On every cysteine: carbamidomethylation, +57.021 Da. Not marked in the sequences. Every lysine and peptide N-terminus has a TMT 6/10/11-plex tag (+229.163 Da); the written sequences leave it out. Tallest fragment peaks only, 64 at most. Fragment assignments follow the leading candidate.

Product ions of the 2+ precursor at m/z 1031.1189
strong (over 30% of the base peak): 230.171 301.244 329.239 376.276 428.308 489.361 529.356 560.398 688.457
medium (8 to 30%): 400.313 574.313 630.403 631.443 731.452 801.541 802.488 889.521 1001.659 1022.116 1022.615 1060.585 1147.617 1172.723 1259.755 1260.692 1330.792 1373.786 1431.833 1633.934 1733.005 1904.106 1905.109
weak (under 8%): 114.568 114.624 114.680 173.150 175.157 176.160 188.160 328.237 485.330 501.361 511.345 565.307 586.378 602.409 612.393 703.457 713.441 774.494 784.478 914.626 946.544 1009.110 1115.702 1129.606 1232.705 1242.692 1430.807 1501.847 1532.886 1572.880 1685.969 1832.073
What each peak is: 376.276 y1+ | 489.361 y2+ | 560.398 y3+ | 688.457 y5+ | 801.541 y6+ | 914.626 y7+ | 1001.659 y8+ | 1115.702 y9+ | 1172.723 y10+ | 1259.755 y11+ | 1330.792 y12+ | 1431.833 y13+ | 1532.886 y14+ | 1633.934 y15+ | 1733.005 y16+ | 329.239 b1+ | 428.308 b2+ | 529.356 b3+ | 630.403 b4+ | 731.452 b5+ | 802.488 b6+ | 889.521 b7+ | 946.544 b8+ | 1060.585 b9+ | 1147.617 b10+ | 1260.692 b11+ | 1373.786 b12+ | 1430.807 b13+ | 1501.847 b14+ | 1572.880 b15+ | 1685.969 b16+ | 511.345 b3-H2O+ | 612.393 b4-H2O+ | 713.441 b5-H2O+ | 784.478 b6-H2O+ | 1129.606 b10-H2O+ | 1242.692 b11-H2O+ | 301.244 a1+ | 400.313 a2+ | 501.361 a3+ | 602.409 a4+ | 703.457 a5+ | 774.494 a6+ | 1232.705 a11+ | 1022.116 precursor-H2O++ | 1022.615 precursor-NH3++ | 230.171 intact tag
Candidate peptides:
1) VVTTTASGNSLIGAAIK [99%]
Modified residues: only the fixed ones | Elemental formula: C85[13C]8H163N21[15N]2O28 | Theoretical neutral mass: 2060.2247 Da | Precursor mass error: -0.7 ppm | Explained intensity: 89% | Backbone bonds with an ion: 16 of 16 | Protein match: DUF2190 family protein (Synpcc7942_0735, Q31QA2) | Taxon: Synechococcus elongatus | Observed mass: 2060.223 Da | Residues the ladder does not order: none

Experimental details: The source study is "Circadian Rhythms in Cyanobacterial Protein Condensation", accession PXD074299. The material is from Synechococcus elongatus PCC 7942 = FACHB-805. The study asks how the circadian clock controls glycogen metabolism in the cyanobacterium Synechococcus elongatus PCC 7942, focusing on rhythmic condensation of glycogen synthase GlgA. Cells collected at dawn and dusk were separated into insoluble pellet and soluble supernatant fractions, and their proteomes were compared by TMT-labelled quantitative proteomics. Sample conditions: strain: PCC 7942; time: dusk; extract: soluble supernatant fraction. Digestion protease: trypsin. These are HCD spectra acquired on Orbitrap Fusion Lumos.